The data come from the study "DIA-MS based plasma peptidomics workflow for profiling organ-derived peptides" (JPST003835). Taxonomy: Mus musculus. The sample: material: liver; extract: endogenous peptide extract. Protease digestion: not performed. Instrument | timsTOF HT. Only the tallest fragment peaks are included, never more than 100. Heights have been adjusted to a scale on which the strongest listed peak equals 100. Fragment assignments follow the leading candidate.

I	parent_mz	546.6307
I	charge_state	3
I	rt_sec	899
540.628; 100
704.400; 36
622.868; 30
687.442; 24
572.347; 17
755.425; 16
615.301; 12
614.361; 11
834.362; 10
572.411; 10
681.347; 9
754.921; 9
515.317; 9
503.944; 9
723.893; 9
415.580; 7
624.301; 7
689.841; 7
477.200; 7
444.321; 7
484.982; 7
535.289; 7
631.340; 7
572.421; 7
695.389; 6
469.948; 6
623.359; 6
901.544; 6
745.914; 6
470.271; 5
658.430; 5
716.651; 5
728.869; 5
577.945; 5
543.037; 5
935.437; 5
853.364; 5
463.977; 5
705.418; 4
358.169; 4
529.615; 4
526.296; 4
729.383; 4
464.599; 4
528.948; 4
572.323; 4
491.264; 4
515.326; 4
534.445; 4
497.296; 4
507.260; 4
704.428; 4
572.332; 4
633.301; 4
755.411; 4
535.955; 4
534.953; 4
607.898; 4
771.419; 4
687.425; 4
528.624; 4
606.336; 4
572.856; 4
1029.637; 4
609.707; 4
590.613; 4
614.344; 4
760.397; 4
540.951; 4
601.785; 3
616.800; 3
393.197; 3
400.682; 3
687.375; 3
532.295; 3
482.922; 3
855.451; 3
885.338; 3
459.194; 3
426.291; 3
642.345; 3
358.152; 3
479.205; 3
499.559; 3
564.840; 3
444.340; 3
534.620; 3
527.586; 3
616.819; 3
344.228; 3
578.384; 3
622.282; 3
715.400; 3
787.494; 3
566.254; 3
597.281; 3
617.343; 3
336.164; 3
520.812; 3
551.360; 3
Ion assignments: 444.321 y4, 572.411 y5 +K, 687.442 y6 +D, 344.228 y6^2+, 901.544 y8 +DV, 1029.637 y9 +K, 515.317 y9^2+, 572.347 y10^2+ +N, 622.868 y11^2+ +T, 415.580 y11^3+, 704.400 y12^2+ +Y, 754.921 y13^2+ +T, 633.301 b11^2+, 689.841 b12^2+ +L, 614.344 y11-NH3^2+, 695.389 y12-H2O^2+, 745.914 y13-H2O^2+, 477.200 b4-H2O, 834.362 b7-H2O, 624.301 b11-H2O^2+, 681.347 b12-NH3^2+, 540.628 parent-H2O^3+, 540.951 parent-NH3^3+, 507.260 internal YTNK, 755.425 y13^2+ iso1
Peptide: ETYTNKDVDKALLK (confidence 99%)
Modified residues: none
Formula: C72H120N18O25
Precursor error: +1.9 ppm
From protein: Hydroxymethylglutaryl-CoA synthase, mitochondrial (Hmgcs2, P54869)
Position in protein: 345-358
Protein's organism: Mus musculus
Neutral mass: 1636.870 Da